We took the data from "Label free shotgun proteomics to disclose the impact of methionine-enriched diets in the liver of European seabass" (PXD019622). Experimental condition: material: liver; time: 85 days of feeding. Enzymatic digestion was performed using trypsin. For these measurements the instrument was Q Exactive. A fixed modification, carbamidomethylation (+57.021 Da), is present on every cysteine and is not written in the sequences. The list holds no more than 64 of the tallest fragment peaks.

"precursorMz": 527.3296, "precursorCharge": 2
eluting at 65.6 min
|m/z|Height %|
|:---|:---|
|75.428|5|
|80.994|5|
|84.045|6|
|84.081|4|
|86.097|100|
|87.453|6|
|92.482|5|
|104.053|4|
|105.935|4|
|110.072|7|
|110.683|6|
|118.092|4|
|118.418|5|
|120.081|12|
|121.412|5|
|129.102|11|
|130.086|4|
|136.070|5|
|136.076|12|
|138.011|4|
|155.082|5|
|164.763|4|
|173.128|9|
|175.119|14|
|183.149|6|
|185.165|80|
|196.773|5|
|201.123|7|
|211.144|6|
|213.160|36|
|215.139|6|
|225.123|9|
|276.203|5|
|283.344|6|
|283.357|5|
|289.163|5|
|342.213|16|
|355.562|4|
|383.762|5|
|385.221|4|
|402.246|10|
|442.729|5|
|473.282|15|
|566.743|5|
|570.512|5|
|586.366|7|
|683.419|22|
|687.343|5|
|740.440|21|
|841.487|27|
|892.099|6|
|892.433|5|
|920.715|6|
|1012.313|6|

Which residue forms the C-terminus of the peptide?
The residue is arginine (R).

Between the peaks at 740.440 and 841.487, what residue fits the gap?
The difference is 101.047, which corresponds to threonine (T), residue mass 101.048.

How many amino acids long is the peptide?
Peptide length = 10 residues.

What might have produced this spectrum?
- LVTGPLALNR: fairly confident, 90%

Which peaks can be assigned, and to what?
  86.097 immonium L/I
  155.082 internal-GP
  173.128 internal-VT-CO
  175.119 y1
  183.149 internal-PL-CO
  185.165 a2
  201.123 internal-VT
  211.144 internal-PL
  213.160 b2
  289.163 y2
  342.213 y6++
  385.221 y3-NH3
  402.246 y3
  473.282 y4
  586.366 y5
  683.419 y6
  740.440 y7
  841.487 y8